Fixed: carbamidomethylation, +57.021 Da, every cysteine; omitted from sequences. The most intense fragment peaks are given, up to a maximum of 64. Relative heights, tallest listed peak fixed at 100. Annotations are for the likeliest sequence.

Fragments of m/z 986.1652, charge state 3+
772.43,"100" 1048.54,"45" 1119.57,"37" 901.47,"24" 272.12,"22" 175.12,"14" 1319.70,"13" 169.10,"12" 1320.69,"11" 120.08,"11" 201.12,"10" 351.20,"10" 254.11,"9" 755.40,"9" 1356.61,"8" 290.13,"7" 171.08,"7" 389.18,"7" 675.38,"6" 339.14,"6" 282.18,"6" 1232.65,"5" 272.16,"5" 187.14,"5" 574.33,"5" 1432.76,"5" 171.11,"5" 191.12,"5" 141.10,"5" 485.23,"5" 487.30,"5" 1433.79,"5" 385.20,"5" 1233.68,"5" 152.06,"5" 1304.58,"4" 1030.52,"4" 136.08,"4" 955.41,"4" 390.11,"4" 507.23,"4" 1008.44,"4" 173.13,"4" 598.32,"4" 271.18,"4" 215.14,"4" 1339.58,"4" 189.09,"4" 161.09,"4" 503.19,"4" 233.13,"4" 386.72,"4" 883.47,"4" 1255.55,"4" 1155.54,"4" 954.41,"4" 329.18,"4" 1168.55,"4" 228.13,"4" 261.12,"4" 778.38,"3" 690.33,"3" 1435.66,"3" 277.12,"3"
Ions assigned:
120.08  immonium F
141.10  int. PA-CO
161.09  a2
169.10  int. PA
171.08  b2-H2O
173.13  int. LS-CO
175.12  y1
187.14  int. TL-CO
189.09  b2
201.12  int. LS
215.14  int. TL
228.13  int. LN
271.18  y2-NH3
272.12  b3-H2O
272.16  int. ALS
277.12  int. FE
282.18  int. PAL
290.13  b3
329.18  y6-H2O++
339.14  int. HSN
385.20  b4-H2O
386.72  y7++
390.11  int. NCD
485.23  int. PTSAQ
487.30  y4
503.19  int. LNCD
574.33  y5
675.38  y6
755.40  y7-NH3
772.43  y7
883.47  y8-H2O
901.47  y8
1030.52  y9-H2O
1048.54  y9
1119.57  y10
1155.54  b10
1232.65  y11
1319.70  y12
1339.58  b12-NH3
1356.61  b12
1432.76  y13
1435.66  b13-H2O
Sequence: TSTLNCDLIHSNPALSLAFEPTSAQLR, probability 0.99
Modified residues: only the fixed ones; Formula: C127H206N36O43S; Theoretical neutral mass: 2955.4760 Da; Mass error: -0.8 ppm; Bonds covered: 15 of 26; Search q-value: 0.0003; Protein: DUF4394 domain-containing protein (PROFUN_00346, A0A2P6NY77); Protein's organism: Planoprotostelium fungivorum

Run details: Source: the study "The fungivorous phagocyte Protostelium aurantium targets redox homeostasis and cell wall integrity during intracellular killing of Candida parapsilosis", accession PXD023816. Species listed for the study: Lodderomyces parapsilosis and Planoprotostelium fungivorum. Recorded for this sample: material: amoeba trophozoite cytoplasmic granules; medium: 2 mM phosphate buffer with Candida parapsilosis as food; extract: 2% acetic acid extract of membrane pellet, 10 kDa concentrated. Digestion of the proteins employed trypsin. Data acquired on Q Exactive HF.